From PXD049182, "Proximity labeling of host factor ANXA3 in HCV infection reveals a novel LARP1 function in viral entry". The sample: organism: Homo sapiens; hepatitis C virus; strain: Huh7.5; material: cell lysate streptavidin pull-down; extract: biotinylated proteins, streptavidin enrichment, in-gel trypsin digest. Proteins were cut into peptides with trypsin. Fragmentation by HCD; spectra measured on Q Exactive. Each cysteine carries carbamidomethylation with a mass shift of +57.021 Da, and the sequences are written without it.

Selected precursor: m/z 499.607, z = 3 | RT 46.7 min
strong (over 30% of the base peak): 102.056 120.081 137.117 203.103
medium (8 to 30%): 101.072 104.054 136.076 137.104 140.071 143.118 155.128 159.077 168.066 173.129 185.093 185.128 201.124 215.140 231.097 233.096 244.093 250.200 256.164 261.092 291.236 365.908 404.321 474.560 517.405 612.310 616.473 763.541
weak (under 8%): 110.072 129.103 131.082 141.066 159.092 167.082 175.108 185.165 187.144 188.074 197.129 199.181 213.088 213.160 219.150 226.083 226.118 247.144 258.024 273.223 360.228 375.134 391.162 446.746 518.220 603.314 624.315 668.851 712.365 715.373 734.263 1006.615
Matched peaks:
mz,ion
155.128,y1
291.236,y2
404.321,y3
517.405,y4
616.473,y5
763.541,y6
231.097,b2
734.263,b6
137.117,y1-H2O
273.223,y2-H2O
213.088,b2-H2O
203.103,a2
360.228,int FVL
375.134,int MEN
391.162,int NEF
102.056,immonium E
104.054,immonium M
120.081,immonium F
Peptide call: TEMENEFVLIK[+8.0142]K[+8.0142], 0.99
PTMs: a heavy SILAC label on K11 and a heavy SILAC label on K12; Chemical formula: C54[13C]12H109N11[15N]4O21S; Calculated monoisotopic mass: 1495.7927 Da; Backbone bonds with an ion: 7 of 11; Neutral mass: 1495.799 Da; Order not fixed by the main ion series: T1-E2, M3-E6